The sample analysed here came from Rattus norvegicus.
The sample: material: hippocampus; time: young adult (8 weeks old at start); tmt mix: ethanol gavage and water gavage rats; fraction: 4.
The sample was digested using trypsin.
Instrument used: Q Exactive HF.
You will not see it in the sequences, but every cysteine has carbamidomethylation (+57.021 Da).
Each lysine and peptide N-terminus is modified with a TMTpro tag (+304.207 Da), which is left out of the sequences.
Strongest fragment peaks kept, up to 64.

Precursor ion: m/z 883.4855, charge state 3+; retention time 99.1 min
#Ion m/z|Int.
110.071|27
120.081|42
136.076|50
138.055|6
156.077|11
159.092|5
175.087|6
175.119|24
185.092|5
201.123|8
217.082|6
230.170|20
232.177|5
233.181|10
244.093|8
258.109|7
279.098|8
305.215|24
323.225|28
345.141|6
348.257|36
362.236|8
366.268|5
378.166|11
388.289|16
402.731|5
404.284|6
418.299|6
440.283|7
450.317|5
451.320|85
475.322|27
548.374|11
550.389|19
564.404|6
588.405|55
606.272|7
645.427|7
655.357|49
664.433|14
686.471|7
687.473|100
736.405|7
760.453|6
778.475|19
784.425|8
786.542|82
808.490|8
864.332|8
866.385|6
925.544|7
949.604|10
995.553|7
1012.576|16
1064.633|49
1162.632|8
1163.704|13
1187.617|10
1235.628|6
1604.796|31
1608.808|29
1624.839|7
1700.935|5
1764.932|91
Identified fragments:
451.320 → y_1
550.389 → y_2
664.433 → y_3
778.475 → y_4
925.544 → y_5
1012.576 → y_6
362.236 → b_1
475.322 → b_2
588.405 → b_3
687.473 → b_4
786.542 → b_5
949.604 → b_6
1064.633 → b_7
1163.704 → b_8
995.553 → y_6-NH3
201.123 → int. VT
217.082 → int. TD
244.093 → int. DQ
258.109 → int. QE
279.098 → int. YD
345.141 → int. TDQ
378.166 → int. VYD
120.081 → imm F
136.076 → imm Y
305.215 → cleaved tag
Assignment: GIIVVYDVTDQESFNNVK (99%)
Modifications: only the fixed ones
Error: -0.3 ppm
Precursor neutral mass: 2647.435 Da
Specificity: one end was not made by the enzyme